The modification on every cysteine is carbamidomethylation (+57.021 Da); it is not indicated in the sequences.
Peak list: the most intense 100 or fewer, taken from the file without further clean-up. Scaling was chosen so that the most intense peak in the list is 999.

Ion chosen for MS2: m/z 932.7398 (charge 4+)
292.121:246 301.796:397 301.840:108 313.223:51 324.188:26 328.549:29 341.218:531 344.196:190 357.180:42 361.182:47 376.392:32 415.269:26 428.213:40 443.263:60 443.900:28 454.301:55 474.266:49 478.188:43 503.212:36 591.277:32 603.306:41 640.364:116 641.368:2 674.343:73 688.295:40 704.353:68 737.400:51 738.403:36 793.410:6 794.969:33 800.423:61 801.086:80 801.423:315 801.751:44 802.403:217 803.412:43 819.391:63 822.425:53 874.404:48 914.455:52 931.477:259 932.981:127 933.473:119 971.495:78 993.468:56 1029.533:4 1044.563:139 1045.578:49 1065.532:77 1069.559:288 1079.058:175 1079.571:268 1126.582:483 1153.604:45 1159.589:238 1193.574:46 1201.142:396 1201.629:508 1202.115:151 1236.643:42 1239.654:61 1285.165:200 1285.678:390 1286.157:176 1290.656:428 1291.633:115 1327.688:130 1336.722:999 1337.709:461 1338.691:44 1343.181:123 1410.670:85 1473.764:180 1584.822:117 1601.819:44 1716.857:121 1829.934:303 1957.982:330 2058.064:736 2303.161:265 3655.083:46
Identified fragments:
y3 +GER: 361.18
y4 +L: 474.27
y5 +E: 603.31
y6 +A: 674.34
y7 +Q: 802.40
y10 +PGI: 1069.56
y11 +G: 1126.58
y12 +L: 1239.65
y13 +P: 1336.72
y14 +H: 1473.76
y14++: 737.40
y15 +Q: 1601.82
y15++: 801.42
y16 +D: 1716.86
y17 +L: 1829.93
y19 +VE: 2058.06
y19++: 1029.53
y20++ +V: 1079.06
y22++ +PF: 1201.14
y22+++: 801.09
y23++ +A: 1236.64
y24++ +P: 1285.17
b3 +NLL: 341.22
b4 +L: 454.30
b6 +GE: 640.36
b9 +YQI: 1044.56
b10 +D: 1159.59
b12 +PA: 1327.69
y15-NH3: 1584.82
y18-NH3++: 971.50
b3-NH3: 324.19
b8-NH3: 914.46
a3: 313.22
PFV internal: 344.20
PFVV internal: 443.26
GEYQ internal: 478.19
b6 isotope: 641.37
y7 isotope: 803.41
Best hit: NLLLGEYQIDPAPFVVELDQHPLGPGIQAELGER
Match confidence: 0.99
Modified residues: none
Molecular formula: C169H263N43O52
Calculated monoisotopic mass: 3726.9257 Da
Bond coverage: 22 of 33
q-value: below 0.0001
Observed mass: 3726.930 Da
Order taken from the database: N1-L3, G5-E6, Y7-I9, P13-F14, V16-E17, P25-I27, G32-R34

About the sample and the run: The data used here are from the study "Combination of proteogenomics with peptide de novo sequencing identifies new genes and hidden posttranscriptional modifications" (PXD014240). Derived from Sordaria macrospora. Sample conditions: strain: R19027 (wild type); genotype: wild type; genome: PRJNA391581; material: mycelium; time: 7 days; medium: BMM liquid medium; method: trypsin digestion, pH 8. The proteins underwent trypsin digestion.